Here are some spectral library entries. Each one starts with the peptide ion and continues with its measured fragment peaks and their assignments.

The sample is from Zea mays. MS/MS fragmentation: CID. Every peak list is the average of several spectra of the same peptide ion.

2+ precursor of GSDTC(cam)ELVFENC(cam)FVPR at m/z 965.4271
272.166;528 [y2]
371.235;197 [y3]
496.269;208
514.282;573
632.188;165 [b6-18]
650.198;361 [b6]
678.330;220 [y5]
735.288;185 [a7]
745.272;239 [b7-18]
763.281;705 [b7]
792.371;403 [y6]
795.041;177
795.373;167
834.356;136 [a8]
844.340;229 [b8-18]
862.350;956 [b8]
921.414;533 [y7]
956.412;219 [prec-18(2+)]
1009.418;212 [b9]
1068.480;1000 [y8]
1138.459;120 [b10]
1167.549;477 [y9]
1192.059;714
1257.083;164
1280.628;125 [y10]
1281.635;166 [y10+i]
Reliability: 99%

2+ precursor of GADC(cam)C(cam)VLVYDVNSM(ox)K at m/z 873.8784
373.200;120
495.216;337 [y4]
535.152;176 [internal DC(cam)C(cam)V]
564.143;353 [b5]
572.200;279
594.285;263 [y5]
635.215;256 [a6]
663.213;824 [b6]
676.294;376
709.310;781 [y6]
747.334;282
748.304;258 [a7]
752.824;174
776.296;790 [b7]
784.351;126
808.370;257 [y7-64]
824.360;164
845.355;166 [y14(2+)]
847.368;162
867.377;259
875.897;1000
876.385;975
971.440;845 [y8]
1020.520;213 [y9-64]
1038.429;257 [b9]
1076.469;227
1084.520;797 [y9]
1183.579;194 [y10]
Reliability: 95%